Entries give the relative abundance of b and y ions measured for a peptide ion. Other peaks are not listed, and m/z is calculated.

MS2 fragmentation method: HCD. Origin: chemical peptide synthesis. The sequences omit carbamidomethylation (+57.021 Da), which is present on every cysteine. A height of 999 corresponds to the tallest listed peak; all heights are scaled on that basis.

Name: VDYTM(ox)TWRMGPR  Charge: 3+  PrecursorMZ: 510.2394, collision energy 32
715.321 : 999 (y11++)
657.808 : 707 (y10++)
576.276 : 348 (y9++)
215.103 : 221 (b2)
525.752 : 136 (y8++)
175.119 : 108 (y1)
460.234 : 83 (y4)
452.235 : 73 (y7++)
329.193 : 30 (y3)
401.711 : 25 (y6++)
272.172 : 23 (y2)
616.335 : 19 (y5)

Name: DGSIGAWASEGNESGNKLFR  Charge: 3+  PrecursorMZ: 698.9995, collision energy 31
861.913 : 999 (y16++)
704.844 : 856 (y13++)
797.884 : 667 (y14++)
669.326 : 604 (y12++)
260.088 : 579 (b3)
1121.570 : 287 (y10)
821.463 : 262 (y7)
833.403 : 259 (y15++)
1337.644 : 251 (y12)
175.119 : 231 (y1)
561.289 : 190 (y10++)
625.810 : 181 (y11++)
322.187 : 159 (y2)
173.056 : 158 (b2)
435.271 : 145 (y3)
918.455 : 139 (y17++)
950.505 : 131 (y8)
734.431 : 119 (y6)
1408.682 : 119 (y13)
1250.612 : 110 (y11)
1064.548 : 92 (y9)
501.230 : 64 (b6)
411.235 : 55 (y7++)
563.366 : 43 (y4)
758.347 : 42 (b8)
532.778 : 37 (y9++)
373.172 : 34 (b4)
990.482 : 30 (y19++)
430.193 : 28 (b5)
677.409 : 27 (y5)

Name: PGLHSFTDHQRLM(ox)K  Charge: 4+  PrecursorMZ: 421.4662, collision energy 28
529.268 : 999 (y13+++)
414.729 : 947 (y6++)
522.766 : 913 (y8++)
639.817 : 612 (y10++)
203.116 : 587 (b4++)
596.301 : 482 (y9++)
405.224 : 387 (b4)
428.203 : 372 (b8++)
472.566 : 362 (y11+++)
426.880 : 321 (y10+++)
246.632 : 231 (b5++)
426.211 : 192 (b11+++)
147.113 : 188 (y1)
510.261 : 183 (y12+++)
512.917 : 178 (b13+++)
472.243 : 176 (y7++)
492.257 : 176 (b5)
691.392 : 173 (y5)
155.081 : 172 (b2)
708.346 : 138 (y11++)
463.906 : 133 (b12+++)
397.869 : 82 (y9+++)
563.333 : 77 (y4)
320.166 : 77 (b6++)
268.166 : 72 (b3)
496.733 : 68 (b9++)
828.451 : 60 (y6)
276.822 : 57 (y6+++)
294.148 : 56 (y2)
331.491 : 52 (b9+++)

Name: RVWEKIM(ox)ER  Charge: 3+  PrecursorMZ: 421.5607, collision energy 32
571.299 : 999 (b4)
699.394 : 647 (b5)
442.256 : 542 (b3)
451.197 : 528 (y3)
564.281 : 404 (y4)
175.119 : 369 (y1)
256.177 : 250 (b2)
304.162 : 203 (y2)
406.742 : 132 (b6++)
286.153 : 99 (b4++)
692.376 : 87 (y5)
346.692 : 53 (y5++)
282.644 : 37 (y4++)
821.419 : 29 (y6)
553.787 : 28 (y8++)
221.632 : 28 (b3++)
504.253 : 28 (y7++)
812.478 : 16 (b6)
544.781 : 16 (b8++)
411.213 : 12 (y6++)

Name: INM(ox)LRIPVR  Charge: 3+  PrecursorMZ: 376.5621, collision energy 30
507.797 : 999 (y8++)
175.119 : 297 (y1)
371.240 : 187 (y3)
450.776 : 156 (y7++)
377.258 : 105 (y6++)
484.324 : 89 (y4)
644.355 : 30 (b5)
320.716 : 29 (y5++)
228.134 : 29 (b2)
186.124 : 23 (y3++)
274.187 : 20 (y2)
322.681 : 16 (b5++)
375.170 : 12 (b3)

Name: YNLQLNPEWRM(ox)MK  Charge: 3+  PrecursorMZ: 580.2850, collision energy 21
731.371 : 999 (y11++)
674.829 : 465 (y10++)
610.799 : 442 (y9++)
278.114 : 415 (b2)
788.392 : 213 (y12++)
554.257 : 166 (y8++)
391.198 : 125 (b3)
497.236 : 98 (y7++)
581.290 : 65 (y4)
993.464 : 36 (y7)
384.188 : 35 (y5++)
746.383 : 18 (b6)
519.256 : 13 (b4)
632.340 : 12 (b5)
147.113 : 10 (y1)

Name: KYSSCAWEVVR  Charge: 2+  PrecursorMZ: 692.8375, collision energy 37
1093.510 : 999 (y9)
1256.573 : 534 (y10)
1006.477 : 308 (y8)
175.119 : 299 (y1)
759.415 : 198 (y6)
919.445 : 181 (y7)
688.378 : 177 (y5)
373.256 : 177 (y3)
292.166 : 121 (b2)
502.298 : 106 (y4)
274.187 : 67 (y2)
379.198 : 38 (b3)
1012.419 : 20 (b8)
697.297 : 18 (b6)
883.377 : 16 (b7)
466.230 : 12 (b4)
1111.488 : 10 (b9)
626.260 : 5 (b5)
1210.556 : 3 (b10)

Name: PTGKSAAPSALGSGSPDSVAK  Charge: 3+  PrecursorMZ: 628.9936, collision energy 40
904.437 : 999 (y10)
616.330 : 997 (y6)
147.113 : 671 (y1)
613.330 : 562 (b7)
868.452 : 559 (b10)
404.250 : 541 (y4)
760.384 : 451 (y8)
256.129 : 397 (b3)
847.416 : 392 (y9)
218.150 : 366 (y2)
199.108 : 342 (b2)
384.224 : 299 (b4)
542.293 : 260 (b6)
1017.521 : 205 (y11)
355.695 : 193 (b8++)
308.669 : 192 (y6++)
317.218 : 187 (y3)
797.415 : 187 (b9)
434.730 : 163 (b10++)
703.362 : 155 (y7)
519.277 : 95 (y5)
471.256 : 90 (b5)
159.113 : 78 (y3++)

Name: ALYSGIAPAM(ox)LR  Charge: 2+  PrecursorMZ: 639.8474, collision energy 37
603.328 : 999 (y5)
674.365 : 905 (y6)
185.128 : 628 (b2)
931.503 : 522 (y9)
844.456 : 402 (b9)
844.471 : 402 (y8)
175.119 : 242 (y1)
604.329 : 218 (y11++)
787.449 : 155 (y7)
348.192 : 119 (b3)
492.245 : 112 (b5)
1094.566 : 111 (y10)
288.203 : 103 (y2)
506.276 : 57 (y4)
435.224 : 43 (b4)
337.686 : 40 (y6++)
605.329 : 15 (b6)

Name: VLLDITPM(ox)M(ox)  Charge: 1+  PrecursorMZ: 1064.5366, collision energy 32
410.141 : 999 (y3)
511.189 : 137 (y4)
313.089 : 113 (y2)
441.271 : 76 (b4)
213.160 : 50 (b2)
655.403 : 18 (b6)
554.355 : 16 (b5)
166.053 : 14 (y1)
326.244 : 10 (b3)
752.455 : 4 (b7)

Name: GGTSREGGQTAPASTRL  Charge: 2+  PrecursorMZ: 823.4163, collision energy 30
757.869 : 999 (b16++)
1002.460 : 746 (b11)
644.373 : 715 (y6)
1058.559 : 364 (y11)
1187.601 : 297 (y12)
816.457 : 274 (y8)
715.410 : 227 (y7)
459.231 : 221 (b5)
588.274 : 189 (b6)
1170.550 : 178 (b13)
931.423 : 177 (b10)
715.871 : 129 (y14++)
476.283 : 124 (y4)
1257.582 : 115 (b14)
830.375 : 92 (b9)
702.317 : 86 (b8)
216.098 : 54 (b3)

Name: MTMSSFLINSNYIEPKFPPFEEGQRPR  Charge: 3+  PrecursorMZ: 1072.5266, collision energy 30
606.810 : 999 (y10++)
792.918 : 916 (y13++)
1153.072 : 694 (y19++)
1209.614 : 645 (y20++)
1266.156 : 418 (y21++)
233.095 : 352 (b2)
1339.690 : 224 (y22++)
1096.050 : 222 (y18++)
1383.206 : 202 (y23++)
1212.612 : 182 (y10)
1492.242 : 180 (y25++)
680.344 : 164 (y11++)
995.513 : 158 (y16++)
558.283 : 148 (y9++)
742.395 : 128 (y6)
1052.534 : 128 (y17++)
857.439 : 119 (y14++)
272.172 : 115 (y2)
613.353 : 112 (y5)
913.981 : 101 (y15++)
175.119 : 83 (y1)
1542.766 : 75 (y26++)
451.168 : 55 (b4)
1584.828 : 48 (y13)
744.391 : 47 (y12++)
307.180 : 42 (y5++)
364.136 : 39 (b3)
1115.559 : 37 (y9)
1226.554 : 31 (b11)

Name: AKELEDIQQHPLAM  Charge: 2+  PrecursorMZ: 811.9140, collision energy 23
737.388 : 999 (b13++)
431.232 : 708 (y4)
701.870 : 665 (b12++)
1192.596 : 502 (b10)
200.139 : 344 (b2)
1052.519 : 262 (y9)
824.408 : 259 (y7)
1423.689 : 256 (y12)
799.420 : 252 (b7)
1181.562 : 252 (y10)
329.182 : 216 (b3)
1294.646 : 213 (y11)
686.336 : 201 (b6)
937.492 : 178 (y8)
571.309 : 177 (b5)
568.291 : 170 (y5)
442.266 : 165 (b4)
596.801 : 139 (b10++)
696.350 : 137 (y6)
1055.537 : 114 (b9)
645.328 : 102 (b11++)
927.478 : 97 (b8)
776.395 : 96 (y13++)
528.272 : 35 (b9++)
221.095 : 29 (y2)
712.348 : 20 (y12++)
334.180 : 18 (y3)
150.058 : 13 (y1)
647.827 : 8 (y11++)
1289.648 : 4 (b11)
591.285 : 4 (y10++)
1473.770 : 4 (b13)